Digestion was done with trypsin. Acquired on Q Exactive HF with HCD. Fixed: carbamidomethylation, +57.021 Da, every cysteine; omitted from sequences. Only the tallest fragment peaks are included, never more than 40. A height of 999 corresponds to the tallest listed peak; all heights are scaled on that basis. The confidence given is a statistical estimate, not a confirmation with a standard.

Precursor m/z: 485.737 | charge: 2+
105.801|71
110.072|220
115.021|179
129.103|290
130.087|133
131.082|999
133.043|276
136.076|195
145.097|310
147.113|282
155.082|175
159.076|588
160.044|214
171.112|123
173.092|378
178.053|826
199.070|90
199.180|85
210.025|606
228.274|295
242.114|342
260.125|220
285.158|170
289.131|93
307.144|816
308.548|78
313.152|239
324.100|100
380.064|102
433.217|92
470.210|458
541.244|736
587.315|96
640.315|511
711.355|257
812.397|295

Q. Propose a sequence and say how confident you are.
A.
- SATAVAYCK	confident

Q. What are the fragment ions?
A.
- 129.103: y1-H2O+
- 130.087: y1-NH3+
- 131.082: a2+
- 133.043: C(cam) immonium
- 136.076: Y immonium
- 145.097: internal-AT-CO
- 147.113: y1+
- 155.082: internal-AT-H2O
- 159.076: b2+
- 171.112: internal-AV
- 173.092: internal-AT
- 242.114: b3-H2O+
- 260.125: b3+
- 307.144: y2+
- 313.152: b4-H2O+
- 324.100: internal-YC
- 433.217: y8-H2O++
- 470.210: y3+
- 541.244: y4+
- 640.315: y5+
- 711.355: y6+
- 812.397: y7+

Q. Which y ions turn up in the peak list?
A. y1, y2, y3, y4, y5, y6 and y7.

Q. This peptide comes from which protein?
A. Small ribosomal subunit protein uS9 (LOC112468913, A0A6J1RN30, Temnothorax curvispinosus), residues 26 to 34 (not unique: other genes encoding it, 1).

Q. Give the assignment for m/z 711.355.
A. At m/z 711.355 the ion is y6+, which denotes the last 6 residues (AVAYCK), charge 1+.

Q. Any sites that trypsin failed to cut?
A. No missed sites.